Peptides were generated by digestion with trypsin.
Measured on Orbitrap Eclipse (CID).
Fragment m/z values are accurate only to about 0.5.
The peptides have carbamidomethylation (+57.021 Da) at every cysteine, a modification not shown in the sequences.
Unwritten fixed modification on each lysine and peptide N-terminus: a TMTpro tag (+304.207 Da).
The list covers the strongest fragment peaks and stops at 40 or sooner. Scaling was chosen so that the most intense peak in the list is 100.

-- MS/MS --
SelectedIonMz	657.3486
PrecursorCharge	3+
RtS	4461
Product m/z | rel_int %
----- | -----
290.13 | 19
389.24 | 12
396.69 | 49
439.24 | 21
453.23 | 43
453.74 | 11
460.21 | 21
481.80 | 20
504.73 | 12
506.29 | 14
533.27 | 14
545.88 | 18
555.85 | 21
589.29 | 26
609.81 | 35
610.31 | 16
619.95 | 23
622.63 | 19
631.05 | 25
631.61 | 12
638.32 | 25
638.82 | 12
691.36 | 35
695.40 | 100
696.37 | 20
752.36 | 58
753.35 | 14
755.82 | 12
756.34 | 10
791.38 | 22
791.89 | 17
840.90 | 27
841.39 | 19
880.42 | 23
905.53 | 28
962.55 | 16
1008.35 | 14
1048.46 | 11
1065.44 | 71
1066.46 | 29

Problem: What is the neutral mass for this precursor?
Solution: By the relation M = (m/z − 1.00728) × 3, M is 1969.024 Da.

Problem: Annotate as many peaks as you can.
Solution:
290.13: y2 +DR
389.24: y3 +V
460.21: y4 +A
589.29: y5 +E
752.36: y6 +Y
880.42: y7 +Q
1008.35: y8 +Q
504.73: y8²⁺
1065.44: y9 +G
533.27: y9²⁺
638.32: y11²⁺ +PL
396.69: b4²⁺
905.53: b5 +L
453.23: b5²⁺
962.55: b6 +G
545.88: b7²⁺ +Q
609.81: b8²⁺ +Q
691.36: b9²⁺ +Y
755.82: b10²⁺ +E
791.38: b11²⁺ +A
840.90: b12²⁺ +V
1048.46: y9-NH3
695.40: b3 or y12²⁺
753.35: y6 13C
1066.46: y9 13C

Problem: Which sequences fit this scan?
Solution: IYNPLGQQYEAVDR
Estimated probability: 99%

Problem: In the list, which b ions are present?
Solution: b4, b5, b6, b7, b8, b9, b10, b11 and b12.

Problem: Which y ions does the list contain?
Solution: y2, y3, y4, y5, y6, y7, y8, y9 and y11.